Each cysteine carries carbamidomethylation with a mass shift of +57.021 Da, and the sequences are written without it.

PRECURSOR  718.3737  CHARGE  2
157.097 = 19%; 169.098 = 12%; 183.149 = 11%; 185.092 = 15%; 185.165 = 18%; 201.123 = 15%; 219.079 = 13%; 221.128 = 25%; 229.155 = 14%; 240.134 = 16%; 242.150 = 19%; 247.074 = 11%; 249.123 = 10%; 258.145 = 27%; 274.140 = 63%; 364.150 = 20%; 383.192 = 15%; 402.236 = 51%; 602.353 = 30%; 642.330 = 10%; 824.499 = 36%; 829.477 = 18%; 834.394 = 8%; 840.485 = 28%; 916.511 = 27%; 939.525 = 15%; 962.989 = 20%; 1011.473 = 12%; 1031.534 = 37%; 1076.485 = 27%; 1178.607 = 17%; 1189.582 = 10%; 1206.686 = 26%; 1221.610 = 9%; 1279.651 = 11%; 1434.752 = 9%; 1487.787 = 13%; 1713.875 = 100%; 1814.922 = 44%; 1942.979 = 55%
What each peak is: 274.140: y_3, 402.236: y_4, 602.353: y_6, 829.477: y_9, 916.511: y_10, 1031.534: y_11, 1178.607: y_12, 1279.651: y_13, 157.097: b_2, 258.145: b_3, 834.394: b_9, 240.134: b_3-H2O, 364.150: internal TFD
Proposed sequence: GVTFDSGGISLKPSA - 0.99
Mods: none; Monoisotopic mass: 1434.7355 Da; Intensity explained: 37%; Cleavages seen: 8 of 14; Protein match: Cytosol aminopeptidase (NEMVEDRAFT_v1g247890, A7SX56); Location: 296-310; Observed mass: 1434.733 Da; Termini: one end was not made by the enzyme

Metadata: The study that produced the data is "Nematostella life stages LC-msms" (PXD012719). The sample material stems from Nematostella vectensis. Protein cleavage by trypsin. Spectrometer: Q Exactive. Where isotope peaks gave a fragment's charge, it was converted to its singly charged m/z.